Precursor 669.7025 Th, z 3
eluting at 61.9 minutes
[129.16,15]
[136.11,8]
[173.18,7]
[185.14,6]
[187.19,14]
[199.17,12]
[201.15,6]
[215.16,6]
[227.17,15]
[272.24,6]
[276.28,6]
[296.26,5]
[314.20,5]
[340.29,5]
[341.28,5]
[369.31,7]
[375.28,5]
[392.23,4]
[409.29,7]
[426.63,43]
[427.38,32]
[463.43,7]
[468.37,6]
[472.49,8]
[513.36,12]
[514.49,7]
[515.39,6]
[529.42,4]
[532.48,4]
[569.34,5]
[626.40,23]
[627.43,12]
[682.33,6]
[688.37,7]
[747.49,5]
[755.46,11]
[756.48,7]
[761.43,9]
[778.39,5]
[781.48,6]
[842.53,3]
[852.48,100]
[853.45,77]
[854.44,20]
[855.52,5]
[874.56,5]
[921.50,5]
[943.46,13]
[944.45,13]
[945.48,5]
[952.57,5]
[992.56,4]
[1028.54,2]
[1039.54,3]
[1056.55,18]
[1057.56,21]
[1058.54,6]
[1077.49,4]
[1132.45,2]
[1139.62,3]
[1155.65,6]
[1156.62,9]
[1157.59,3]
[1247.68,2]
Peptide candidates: {"FKVPSEPSALVPELSPGPR": 0.99}
Modified residues: none
Elemental formula: C92H147N23O27
Cleavages seen: 10 of 18
Protein: NAC-alpha domain-containing protein 1 (Nacad, Q5SWP3)
Residues: 1427-1445
Organism: Mus musculus
Neutral mass: 2006.086 Da
Residues the ladder does not order: F1-K2, P4-E6, P7-A9, S15-G17, P18-R19
Ions assigned: 272.24 [y2], 276.28 [b2], 375.28 [b3], 409.29 [y4-17], 426.63 [y8(2+)], 513.36 [y5], 569.34 [b11-18(2+)], 626.40 [y6], 627.43 [y6 isotope], 688.37 [b6], 755.46 [y7], 756.48 [y7 isotope], 852.48 [y8], 943.46 [b9], 1039.54 [b10-17], 1056.55 [b10], 1155.65 [b11]

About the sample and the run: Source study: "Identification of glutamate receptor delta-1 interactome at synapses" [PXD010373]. The material is from Mus musculus. The study maps proteins that bind the glutamate receptor delta-1 (GluD1) at developing synapses, to explain how it organises inhibitory synapses. GluD1 was immunoprecipitated from synaptic membrane fractions of postnatal day 15 mouse brains in three independent replicates, each compared with a control pull-down using total rabbit IgG. Digestion of the proteins employed trypsin. Run on Orbitrap Fusion Lumos, fragmented with HCD. Fragment m/z values are accurate only to about 0.5.